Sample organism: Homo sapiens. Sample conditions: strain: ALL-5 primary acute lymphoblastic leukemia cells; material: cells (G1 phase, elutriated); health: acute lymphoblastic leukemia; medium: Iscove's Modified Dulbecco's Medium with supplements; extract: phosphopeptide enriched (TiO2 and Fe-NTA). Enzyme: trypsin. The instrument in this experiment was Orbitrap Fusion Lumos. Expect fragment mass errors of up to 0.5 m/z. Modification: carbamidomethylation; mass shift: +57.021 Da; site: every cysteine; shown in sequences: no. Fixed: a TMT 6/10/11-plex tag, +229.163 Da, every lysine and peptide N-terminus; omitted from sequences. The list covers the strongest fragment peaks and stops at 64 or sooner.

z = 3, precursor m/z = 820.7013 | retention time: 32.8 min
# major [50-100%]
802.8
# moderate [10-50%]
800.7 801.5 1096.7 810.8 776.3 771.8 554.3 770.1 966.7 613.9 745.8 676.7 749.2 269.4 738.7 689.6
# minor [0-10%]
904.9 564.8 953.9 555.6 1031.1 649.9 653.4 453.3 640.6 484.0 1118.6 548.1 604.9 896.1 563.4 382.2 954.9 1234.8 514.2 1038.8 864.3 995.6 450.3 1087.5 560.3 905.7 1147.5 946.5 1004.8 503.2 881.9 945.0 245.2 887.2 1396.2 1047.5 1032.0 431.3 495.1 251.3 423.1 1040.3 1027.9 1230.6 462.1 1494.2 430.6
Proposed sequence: GSSSQGPS[Phospho]QTST[Phospho]PTDVTAIHL - low; or GSSSQGPS[Phospho]QTS[Phospho]TPTDVTAIHL - very low; or GS[Phospho]SSQGPSQTST[Phospho]PTDVTAIHL - very low
Same sequence; the site is what is uncertain.
Precursor neutral mass: 2459.082 Da
Annotated peaks, taking the likeliest candidate: 1096.7 [b19 2+]; 554.3 [y5]; 966.7 [y9]; 613.9 [b10 2+]; 676.7 [b5]; 269.4 [y2]; 738.7 [b12-H2O 2+]; 564.8 [b10-H3PO4 2+]; 953.9 [b16 2+]; 1031.1 [b18-H2O 2+]; 653.4 [y6]; 453.3 [y4]; 484.0 [y9 2+]; 604.9 [b10-H2O 2+]; 382.2 [y3]; 1234.8 [y11]; 1038.8 [y20-H3PO4 2+]; 864.3 [y15 2+]; 1147.5 [y10]; 1004.8 [b17 2+]; 945.0 [b16-H2O 2+]